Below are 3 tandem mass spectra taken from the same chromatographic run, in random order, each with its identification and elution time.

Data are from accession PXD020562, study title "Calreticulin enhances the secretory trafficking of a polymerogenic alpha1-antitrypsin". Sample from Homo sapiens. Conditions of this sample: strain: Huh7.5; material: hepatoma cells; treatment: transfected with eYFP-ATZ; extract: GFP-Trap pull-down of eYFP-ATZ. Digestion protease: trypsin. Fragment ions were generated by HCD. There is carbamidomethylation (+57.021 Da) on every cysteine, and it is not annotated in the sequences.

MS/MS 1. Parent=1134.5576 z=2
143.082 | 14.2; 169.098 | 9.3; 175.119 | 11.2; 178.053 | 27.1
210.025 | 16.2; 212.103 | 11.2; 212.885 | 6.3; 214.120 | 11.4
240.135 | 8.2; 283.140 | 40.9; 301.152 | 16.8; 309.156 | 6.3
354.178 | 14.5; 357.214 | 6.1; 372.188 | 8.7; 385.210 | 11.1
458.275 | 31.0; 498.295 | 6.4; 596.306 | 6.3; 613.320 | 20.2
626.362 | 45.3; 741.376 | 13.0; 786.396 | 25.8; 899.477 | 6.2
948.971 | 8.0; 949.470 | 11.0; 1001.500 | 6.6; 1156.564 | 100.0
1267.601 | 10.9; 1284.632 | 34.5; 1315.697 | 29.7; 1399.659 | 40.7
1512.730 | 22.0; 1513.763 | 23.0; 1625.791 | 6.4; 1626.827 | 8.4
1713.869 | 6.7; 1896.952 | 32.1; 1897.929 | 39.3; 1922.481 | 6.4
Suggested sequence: AAASAPSSLLDQPCLCPAPSVR
Confidence: very strong, 99%
Ion assignments: 143.082: b2; 169.098: AP internal; 175.119: y1; 214.120: b3; 283.140: b4-H2O; 301.152: b4; 354.178: b5-H2O; 372.188: b5; 385.210: PSSL internal; 458.275: y4; 498.295: PSSLL internal; 613.320: PSSLLD internal; 626.362: y6; 786.396: y7; 899.477: y8; 948.971: y17^2; 949.470: y17^2+i; 1156.564: y10; 1267.601: y11-NH3; 1284.632: y11; 1399.659: y12; 1512.730: y13; 1896.952: y17
Eluted at 98.8 min

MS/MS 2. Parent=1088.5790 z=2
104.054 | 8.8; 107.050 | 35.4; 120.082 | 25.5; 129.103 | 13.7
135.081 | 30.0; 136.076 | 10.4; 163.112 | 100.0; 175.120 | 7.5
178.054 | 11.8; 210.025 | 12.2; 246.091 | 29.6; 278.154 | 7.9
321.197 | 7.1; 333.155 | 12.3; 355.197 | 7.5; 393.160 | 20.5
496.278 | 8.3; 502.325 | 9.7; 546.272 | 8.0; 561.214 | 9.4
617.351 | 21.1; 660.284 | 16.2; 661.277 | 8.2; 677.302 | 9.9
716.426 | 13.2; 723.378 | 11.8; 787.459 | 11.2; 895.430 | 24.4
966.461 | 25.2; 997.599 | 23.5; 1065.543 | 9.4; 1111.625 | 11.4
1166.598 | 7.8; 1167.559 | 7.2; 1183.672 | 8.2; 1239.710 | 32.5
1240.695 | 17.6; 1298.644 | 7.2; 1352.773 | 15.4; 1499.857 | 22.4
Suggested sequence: MNFANVFIGANPLAVDLLEK
Confidence: very strong, 99%
Ion assignments: 104.054: imm M; 120.082: imm F; 129.103: y1-H2O; 246.091: b2; 333.155: NFA internal; 393.160: b3; 496.278: PLAVD internal; 502.325: y4; 561.214: b5-NH3; 617.351: y5; 660.284: b6-NH3; 677.302: b6; 716.426: y6; 787.459: y7; 997.599: y9; 1111.625: y10; 1239.710: y12; 1352.773: y13; 1499.857: y14
Eluted at 139.2 min

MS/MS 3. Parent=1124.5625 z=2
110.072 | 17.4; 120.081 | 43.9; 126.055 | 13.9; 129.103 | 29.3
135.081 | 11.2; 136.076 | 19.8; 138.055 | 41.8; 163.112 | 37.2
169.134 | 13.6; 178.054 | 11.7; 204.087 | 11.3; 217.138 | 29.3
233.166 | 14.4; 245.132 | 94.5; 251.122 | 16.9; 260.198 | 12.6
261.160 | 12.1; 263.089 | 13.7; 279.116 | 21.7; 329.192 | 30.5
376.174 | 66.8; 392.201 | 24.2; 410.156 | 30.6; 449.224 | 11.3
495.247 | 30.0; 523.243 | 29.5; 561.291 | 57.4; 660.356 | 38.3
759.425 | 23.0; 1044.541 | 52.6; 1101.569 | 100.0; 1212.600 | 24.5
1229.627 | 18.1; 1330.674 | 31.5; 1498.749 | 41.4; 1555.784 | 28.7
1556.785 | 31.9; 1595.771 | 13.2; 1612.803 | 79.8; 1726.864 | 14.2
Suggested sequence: IMMFIGGPATQGPGMVVGDELK
Confidence: very strong, 99%
Ion assignments: 120.081: imm F; 129.103: y1-H2O; 217.138: a2; 233.166: FI-CO internal; 245.132: b2; 251.122: MF-CO internal; 260.198: y2; 261.160: FI internal; 263.089: MM internal; 279.116: MF internal; 376.174: b3; 392.201: MFI internal; 410.156: MMF internal; 449.224: MFIG internal; 495.247: a4; 523.243: b4; 561.291: y5; 660.356: y6; 759.425: y7; 1044.541: y10; 1101.569: y11; 1212.600: y12-NH3; 1229.627: y12; 1330.674: y13; 1498.749: y15; 1555.784: y16; 1556.785: y16+i; 1595.771: y17-NH3; 1612.803: y17; 1726.864: b18-H2O
Eluted at 129.9 min